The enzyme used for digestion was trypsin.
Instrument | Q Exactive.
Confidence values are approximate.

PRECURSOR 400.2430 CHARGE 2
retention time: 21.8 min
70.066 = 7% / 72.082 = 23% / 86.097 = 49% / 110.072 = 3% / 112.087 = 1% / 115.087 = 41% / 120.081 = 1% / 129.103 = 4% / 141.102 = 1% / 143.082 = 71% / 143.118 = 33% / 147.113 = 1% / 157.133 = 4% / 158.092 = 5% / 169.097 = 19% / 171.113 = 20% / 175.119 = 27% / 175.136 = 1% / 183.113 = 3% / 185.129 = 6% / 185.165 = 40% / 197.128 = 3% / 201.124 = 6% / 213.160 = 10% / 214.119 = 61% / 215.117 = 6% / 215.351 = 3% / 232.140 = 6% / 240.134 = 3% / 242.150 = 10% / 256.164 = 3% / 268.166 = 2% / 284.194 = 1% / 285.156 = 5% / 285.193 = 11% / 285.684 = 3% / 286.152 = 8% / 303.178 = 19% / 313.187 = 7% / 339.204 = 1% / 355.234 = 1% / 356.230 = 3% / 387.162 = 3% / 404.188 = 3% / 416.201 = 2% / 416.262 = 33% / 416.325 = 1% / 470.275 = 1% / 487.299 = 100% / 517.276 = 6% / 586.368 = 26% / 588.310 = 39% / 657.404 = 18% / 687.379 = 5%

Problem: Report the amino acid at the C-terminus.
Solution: Arginine [R].

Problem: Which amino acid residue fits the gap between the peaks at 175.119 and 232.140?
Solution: Delta = 57.021; match: glycine (G) (residue mass 57.021).

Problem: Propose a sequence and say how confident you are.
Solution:
  AAAVALAGR | 99%

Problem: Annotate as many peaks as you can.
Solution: {"72.082": "immonium V", "86.097": "immonium L/I", "112.087": "immonium R-NH3", "115.087": "a2", "143.082": "b2", "143.118": "AV-CO internal", "157.133": "AL-CO internal", "158.092": "y1-NH3", "171.113": "AV internal", "175.119": "y1", "185.129": "AL internal", "214.119": "b3", "215.117": "y2-NH3", "232.140": "y2", "242.150": "AAV internal", "256.164": "ALA internal", "285.193": "a4", "286.152": "y3-NH3", "303.178": "y3", "313.187": "b4", "355.234": "AVAL internal", "416.262": "y4", "470.275": "y5-NH3", "487.299": "y5", "586.368": "y6", "657.404": "y7"}

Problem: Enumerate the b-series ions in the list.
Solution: b2, b3 and b4.

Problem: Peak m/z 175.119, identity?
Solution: That's y1 at m/z 175.119, in other words the last residue (R), charge 1+.

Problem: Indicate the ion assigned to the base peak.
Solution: The ion y5 gives the peak at m/z 487.299; it corresponds to the last 5 residues (ALAGR), charge 1+.